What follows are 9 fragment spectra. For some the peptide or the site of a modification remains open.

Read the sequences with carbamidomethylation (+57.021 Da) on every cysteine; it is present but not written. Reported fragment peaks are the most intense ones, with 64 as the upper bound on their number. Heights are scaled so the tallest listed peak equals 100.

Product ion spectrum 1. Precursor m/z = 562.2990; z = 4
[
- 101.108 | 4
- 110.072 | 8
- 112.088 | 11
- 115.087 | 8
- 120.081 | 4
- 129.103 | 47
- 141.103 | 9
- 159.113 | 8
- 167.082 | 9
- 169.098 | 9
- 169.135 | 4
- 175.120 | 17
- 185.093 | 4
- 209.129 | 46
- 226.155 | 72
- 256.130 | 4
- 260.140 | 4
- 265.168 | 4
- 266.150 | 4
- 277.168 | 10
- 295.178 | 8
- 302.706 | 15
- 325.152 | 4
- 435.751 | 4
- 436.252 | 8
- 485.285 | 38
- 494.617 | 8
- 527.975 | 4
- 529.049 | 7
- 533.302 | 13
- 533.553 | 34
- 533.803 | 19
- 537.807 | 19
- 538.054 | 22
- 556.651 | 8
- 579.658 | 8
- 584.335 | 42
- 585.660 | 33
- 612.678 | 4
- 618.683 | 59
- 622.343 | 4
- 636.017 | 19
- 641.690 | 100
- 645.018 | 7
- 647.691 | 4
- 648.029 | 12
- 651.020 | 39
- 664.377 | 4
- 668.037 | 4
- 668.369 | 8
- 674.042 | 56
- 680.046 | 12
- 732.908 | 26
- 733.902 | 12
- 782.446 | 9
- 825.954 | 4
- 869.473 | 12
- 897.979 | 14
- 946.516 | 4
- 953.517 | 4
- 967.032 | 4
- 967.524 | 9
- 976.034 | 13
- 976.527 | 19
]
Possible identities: unknown
Neutral mass: 2245.167 Da

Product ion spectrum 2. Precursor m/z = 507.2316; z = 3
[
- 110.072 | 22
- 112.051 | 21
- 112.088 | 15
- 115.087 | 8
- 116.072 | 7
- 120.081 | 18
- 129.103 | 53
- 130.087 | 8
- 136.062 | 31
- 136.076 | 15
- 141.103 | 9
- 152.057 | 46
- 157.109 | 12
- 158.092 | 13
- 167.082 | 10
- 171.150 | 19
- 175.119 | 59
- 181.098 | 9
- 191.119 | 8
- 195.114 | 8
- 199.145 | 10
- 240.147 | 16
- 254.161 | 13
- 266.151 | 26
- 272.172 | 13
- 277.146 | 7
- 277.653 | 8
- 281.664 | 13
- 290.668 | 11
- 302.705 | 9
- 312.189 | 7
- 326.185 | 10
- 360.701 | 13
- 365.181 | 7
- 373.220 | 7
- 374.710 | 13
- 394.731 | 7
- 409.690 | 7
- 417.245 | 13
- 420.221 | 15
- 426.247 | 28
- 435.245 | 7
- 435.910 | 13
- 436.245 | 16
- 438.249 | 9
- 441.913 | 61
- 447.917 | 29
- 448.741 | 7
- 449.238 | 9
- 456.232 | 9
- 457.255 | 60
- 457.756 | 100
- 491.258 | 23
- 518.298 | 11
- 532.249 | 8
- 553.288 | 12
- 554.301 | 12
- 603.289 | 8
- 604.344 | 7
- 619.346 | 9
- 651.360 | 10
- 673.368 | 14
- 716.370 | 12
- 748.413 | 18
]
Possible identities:
1. RRPS[Phospho]TAS[Phospho]IASASR (prob. 90%)
2. RRPST[Phospho]AS[Phospho]IASASR (prob. 10%)
Localization is not certain.
Neutral mass: 1518.673 Da | Order not fixed by the main ion series: P3-S7, S10-S12
Marked peaks, taking the likeliest candidate: 175.119 = y1; 420.221 = y4; 491.258 = y5; 604.344 = y6; 157.109 = b2++; 158.092 = y1-NH3; 673.368 = y7-H3PO4; 240.147 = b4-H3PO4++; 290.668 = b5-H3PO4++; 326.185 = b6-H3PO4++; 409.690 = b7-H3PO4++; 112.088 = immonium R-NH3

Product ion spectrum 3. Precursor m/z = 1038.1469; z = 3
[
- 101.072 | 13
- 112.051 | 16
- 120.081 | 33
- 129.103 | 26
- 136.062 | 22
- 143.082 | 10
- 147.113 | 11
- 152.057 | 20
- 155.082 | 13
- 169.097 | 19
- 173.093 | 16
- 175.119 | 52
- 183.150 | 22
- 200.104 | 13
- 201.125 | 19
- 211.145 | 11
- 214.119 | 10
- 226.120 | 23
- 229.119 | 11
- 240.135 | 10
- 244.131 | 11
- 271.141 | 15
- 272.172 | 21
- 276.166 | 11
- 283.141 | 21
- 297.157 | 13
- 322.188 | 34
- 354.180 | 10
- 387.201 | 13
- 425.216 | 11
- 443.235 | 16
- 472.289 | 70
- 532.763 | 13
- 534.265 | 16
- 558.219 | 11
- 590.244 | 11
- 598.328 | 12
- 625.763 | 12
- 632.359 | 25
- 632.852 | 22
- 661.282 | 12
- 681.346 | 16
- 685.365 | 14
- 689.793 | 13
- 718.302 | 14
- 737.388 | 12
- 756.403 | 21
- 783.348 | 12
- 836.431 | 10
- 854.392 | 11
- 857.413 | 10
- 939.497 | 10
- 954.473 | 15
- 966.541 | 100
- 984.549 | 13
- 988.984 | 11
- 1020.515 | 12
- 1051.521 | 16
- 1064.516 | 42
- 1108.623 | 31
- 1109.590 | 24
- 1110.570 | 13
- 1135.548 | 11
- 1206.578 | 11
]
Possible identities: no peptide assigned
Neutral mass: 3111.419 Da

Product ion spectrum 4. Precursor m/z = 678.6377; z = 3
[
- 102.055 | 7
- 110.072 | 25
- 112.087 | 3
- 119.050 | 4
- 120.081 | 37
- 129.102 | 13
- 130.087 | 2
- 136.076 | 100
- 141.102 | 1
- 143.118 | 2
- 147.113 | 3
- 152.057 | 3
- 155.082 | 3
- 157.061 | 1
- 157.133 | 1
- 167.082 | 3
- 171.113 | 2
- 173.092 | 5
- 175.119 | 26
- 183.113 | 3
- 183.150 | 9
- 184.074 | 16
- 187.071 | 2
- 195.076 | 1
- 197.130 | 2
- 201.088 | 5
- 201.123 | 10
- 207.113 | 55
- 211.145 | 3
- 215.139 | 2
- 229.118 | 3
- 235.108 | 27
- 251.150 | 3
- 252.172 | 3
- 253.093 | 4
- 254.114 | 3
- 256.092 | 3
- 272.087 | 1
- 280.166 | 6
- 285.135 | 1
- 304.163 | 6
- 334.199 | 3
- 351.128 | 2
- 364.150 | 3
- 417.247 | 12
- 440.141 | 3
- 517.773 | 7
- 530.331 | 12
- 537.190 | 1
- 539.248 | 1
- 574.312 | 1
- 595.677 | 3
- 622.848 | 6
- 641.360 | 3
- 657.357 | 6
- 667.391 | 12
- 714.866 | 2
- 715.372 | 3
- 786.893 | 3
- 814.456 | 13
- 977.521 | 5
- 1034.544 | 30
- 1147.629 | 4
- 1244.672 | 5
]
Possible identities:
1. YAEGSDS[Phospho]PIGYFHLLER (prob. 98%)
Neutral mass: 2032.891 Da | Order not fixed by the main ion series: Y1-A2, G4-S7
Marked peaks: 175.119 = y1; 304.163 = y2; 417.247 = y3; 530.331 = y4; 667.391 = y5; 334.199 = y5++; 814.456 = y6; 977.521 = y7; 1034.544 = y8; 517.773 = y8++; 1147.629 = y9; 574.312 = y9++; 1244.672 = y10; 622.848 = y10++; 235.108 = b2; 364.150 = b3; 657.357 = y11-H3PO4++; 714.866 = y12-H3PO4++; 786.893 = y14-H3PO4++; 207.113 = a2; 143.118 = int(IG-CO); 171.113 = int(IG); 173.092 = int(AE-CO); 183.150 = int(PI-CO); 187.071 = int(EG); 201.088 = int(AE); 211.145 = int(PI); 251.150 = int(HL); 285.135 = int(FH); 102.055 = immonium E; 110.072 = immonium H; 112.087 = immonium R-NH3; 120.081 = immonium F; 136.076 = immonium Y; 715.372 = y12-H3PO4++ isotope

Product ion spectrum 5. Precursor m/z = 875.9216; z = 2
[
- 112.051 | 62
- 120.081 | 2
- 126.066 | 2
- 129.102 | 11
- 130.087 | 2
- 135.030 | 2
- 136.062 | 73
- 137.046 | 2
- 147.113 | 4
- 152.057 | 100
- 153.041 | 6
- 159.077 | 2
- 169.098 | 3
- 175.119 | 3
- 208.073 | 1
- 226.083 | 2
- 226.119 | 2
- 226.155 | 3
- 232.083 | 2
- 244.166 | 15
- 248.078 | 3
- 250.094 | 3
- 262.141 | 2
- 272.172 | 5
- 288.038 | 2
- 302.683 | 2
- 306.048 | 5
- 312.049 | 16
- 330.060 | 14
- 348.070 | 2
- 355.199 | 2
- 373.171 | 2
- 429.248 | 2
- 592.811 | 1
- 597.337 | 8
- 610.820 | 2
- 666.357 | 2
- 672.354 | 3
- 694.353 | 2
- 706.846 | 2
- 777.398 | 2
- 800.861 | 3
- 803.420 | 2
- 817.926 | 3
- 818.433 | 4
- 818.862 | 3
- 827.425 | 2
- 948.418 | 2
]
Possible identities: unidentified
Neutral mass: 1749.829 Da

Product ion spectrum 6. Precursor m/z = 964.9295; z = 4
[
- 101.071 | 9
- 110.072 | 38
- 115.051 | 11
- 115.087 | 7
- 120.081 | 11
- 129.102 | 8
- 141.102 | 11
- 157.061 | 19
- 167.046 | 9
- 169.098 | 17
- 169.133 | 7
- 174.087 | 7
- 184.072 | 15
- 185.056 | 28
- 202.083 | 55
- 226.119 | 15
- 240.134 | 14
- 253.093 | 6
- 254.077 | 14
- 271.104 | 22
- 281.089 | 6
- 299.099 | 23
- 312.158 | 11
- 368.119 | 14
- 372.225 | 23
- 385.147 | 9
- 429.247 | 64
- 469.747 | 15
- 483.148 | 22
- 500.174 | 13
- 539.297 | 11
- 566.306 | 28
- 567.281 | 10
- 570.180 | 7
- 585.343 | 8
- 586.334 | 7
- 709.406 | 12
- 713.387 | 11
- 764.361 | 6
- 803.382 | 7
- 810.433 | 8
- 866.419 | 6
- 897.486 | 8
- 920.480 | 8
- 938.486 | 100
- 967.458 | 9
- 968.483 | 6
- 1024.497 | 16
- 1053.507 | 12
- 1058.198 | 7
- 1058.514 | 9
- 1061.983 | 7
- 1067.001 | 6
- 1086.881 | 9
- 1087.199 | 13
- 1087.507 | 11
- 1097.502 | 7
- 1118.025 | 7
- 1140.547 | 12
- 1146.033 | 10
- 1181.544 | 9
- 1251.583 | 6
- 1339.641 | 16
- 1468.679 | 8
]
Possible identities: unassigned
Neutral mass: 3855.689 Da

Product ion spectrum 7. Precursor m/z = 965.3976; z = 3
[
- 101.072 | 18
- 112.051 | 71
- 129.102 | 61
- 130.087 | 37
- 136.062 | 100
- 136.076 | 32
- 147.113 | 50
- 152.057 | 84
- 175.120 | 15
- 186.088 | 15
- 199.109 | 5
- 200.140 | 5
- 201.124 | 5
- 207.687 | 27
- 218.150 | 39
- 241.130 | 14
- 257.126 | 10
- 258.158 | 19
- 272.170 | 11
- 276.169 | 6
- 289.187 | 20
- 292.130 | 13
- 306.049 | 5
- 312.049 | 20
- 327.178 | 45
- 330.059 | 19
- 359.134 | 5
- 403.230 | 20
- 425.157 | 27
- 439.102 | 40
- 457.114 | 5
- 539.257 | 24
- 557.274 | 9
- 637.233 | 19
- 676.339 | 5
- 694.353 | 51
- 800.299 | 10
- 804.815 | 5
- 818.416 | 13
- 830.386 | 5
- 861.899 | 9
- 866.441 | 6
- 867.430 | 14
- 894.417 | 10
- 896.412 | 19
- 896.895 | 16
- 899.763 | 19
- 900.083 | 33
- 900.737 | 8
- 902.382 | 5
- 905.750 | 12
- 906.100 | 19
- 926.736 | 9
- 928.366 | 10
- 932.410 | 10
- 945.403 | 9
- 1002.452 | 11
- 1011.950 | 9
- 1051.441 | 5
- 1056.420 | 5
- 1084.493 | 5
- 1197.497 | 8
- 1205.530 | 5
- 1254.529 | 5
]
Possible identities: no peptide assigned
Neutral mass: 2893.171 Da

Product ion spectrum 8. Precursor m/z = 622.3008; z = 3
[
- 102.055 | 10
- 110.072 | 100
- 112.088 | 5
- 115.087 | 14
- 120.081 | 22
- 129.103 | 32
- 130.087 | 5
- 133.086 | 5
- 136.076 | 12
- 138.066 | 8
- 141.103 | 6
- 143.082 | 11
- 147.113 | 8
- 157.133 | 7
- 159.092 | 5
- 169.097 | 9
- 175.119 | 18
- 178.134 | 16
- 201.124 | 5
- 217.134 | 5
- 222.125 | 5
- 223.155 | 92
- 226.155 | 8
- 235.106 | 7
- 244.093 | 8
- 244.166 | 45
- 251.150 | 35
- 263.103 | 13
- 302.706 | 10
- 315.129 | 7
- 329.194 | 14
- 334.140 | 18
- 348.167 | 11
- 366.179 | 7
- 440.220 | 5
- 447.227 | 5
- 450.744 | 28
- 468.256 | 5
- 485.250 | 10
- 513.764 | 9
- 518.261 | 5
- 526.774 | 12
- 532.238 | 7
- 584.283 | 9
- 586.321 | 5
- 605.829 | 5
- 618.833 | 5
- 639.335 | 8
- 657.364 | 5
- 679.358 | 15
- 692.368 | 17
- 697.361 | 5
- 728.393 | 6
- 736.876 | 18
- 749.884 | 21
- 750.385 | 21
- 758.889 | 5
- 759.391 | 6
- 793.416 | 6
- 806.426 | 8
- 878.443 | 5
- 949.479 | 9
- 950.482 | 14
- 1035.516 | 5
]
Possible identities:
1. HIDFALTS[Phospho]PFGGGRPGR (prob. 95%)
Neutral mass: 1863.881 Da | Order not fixed by the main ion series: H1-I2, F4-A5, T7-S8, P9-R14, P15-G16
Marked peaks: 175.119 = y1; 329.194 = y3; 450.744 = y9++; 251.150 = b2; 366.179 = b3; 584.283 = b5; 697.361 = b6; 639.335 = y7-NH3; 485.250 = y10-H3PO4++; 758.889 = y15-H3PO4++; 348.167 = b3-H2O; 679.358 = b6-H2O; 223.155 = a2; 235.106 = int(DF-CO); 263.103 = int(DF); 334.140 = int(DFA); 447.227 = int(IDFA); 110.072 = immonium H; 112.088 = immonium R-NH3; 120.081 = immonium F; 759.391 = y15-H3PO4++ isotope

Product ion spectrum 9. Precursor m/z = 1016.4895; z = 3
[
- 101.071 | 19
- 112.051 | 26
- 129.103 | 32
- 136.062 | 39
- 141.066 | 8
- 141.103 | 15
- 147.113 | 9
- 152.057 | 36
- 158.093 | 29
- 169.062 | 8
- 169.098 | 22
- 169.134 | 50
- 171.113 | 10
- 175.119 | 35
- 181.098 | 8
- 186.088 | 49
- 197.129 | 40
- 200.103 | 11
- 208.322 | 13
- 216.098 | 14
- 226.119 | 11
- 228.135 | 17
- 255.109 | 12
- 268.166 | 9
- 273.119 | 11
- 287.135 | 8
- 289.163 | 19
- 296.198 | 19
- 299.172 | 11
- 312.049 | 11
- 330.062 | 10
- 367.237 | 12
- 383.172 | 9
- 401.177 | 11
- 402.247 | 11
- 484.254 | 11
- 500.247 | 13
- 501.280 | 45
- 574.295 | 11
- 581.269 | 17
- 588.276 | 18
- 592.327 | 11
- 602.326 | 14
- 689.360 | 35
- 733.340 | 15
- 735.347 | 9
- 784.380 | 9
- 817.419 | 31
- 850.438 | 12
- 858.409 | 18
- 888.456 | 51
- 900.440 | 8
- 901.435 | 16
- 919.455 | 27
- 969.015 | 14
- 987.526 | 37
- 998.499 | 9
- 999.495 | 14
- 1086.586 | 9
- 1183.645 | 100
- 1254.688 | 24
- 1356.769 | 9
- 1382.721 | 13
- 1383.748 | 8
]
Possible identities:
1. NASQVSDRPAS[Phospho]STGQVQAPVVAQSTPTQR (prob. 45%)
2. NASQVSDRPASS[Phospho]TGQVQAPVVAQSTPTQR (prob. 35%)
3. NASQVSDRPASST[Phospho]GQVQAPVVAQSTPTQR (prob. 15%)
Localization is not certain.
Neutral mass: 3046.447 Da
Marked peaks, taking the likeliest candidate: 175.119 = y1; 501.280 = y4; 602.326 = y5; 689.360 = y6; 817.419 = y7; 888.456 = y8; 987.526 = y9; 1086.586 = y10; 1183.645 = y11; 592.327 = y11++; 1254.688 = y12; 186.088 = b2; 273.119 = b3; 401.177 = b4; 500.247 = b5; 858.409 = b8; 484.254 = y4-NH3; 169.062 = b2-NH3; 255.109 = b3-H2O; 383.172 = b4-H2O; 784.380 = b16-H3PO4++; 158.093 = a2; 141.103 = int(PA-CO); 169.098 = int(PA); 169.134 = int(PV-CO); 171.113 = int(VA); 197.129 = int(PV); 200.103 = int(QA); 216.098 = int(SQ); 228.135 = int(QV); 268.166 = int(APV); 287.135 = int(ASQ); 296.198 = int(PVV); 299.172 = int(VQA); 367.237 = int(APVV); 101.071 = immonium Q

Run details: The sample originates from Neurospora crassa. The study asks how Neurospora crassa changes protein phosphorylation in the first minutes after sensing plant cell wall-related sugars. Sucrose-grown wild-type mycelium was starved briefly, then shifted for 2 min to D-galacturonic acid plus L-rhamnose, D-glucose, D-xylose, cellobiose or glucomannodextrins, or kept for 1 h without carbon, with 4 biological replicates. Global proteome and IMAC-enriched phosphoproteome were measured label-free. Instrument | Q Exactive.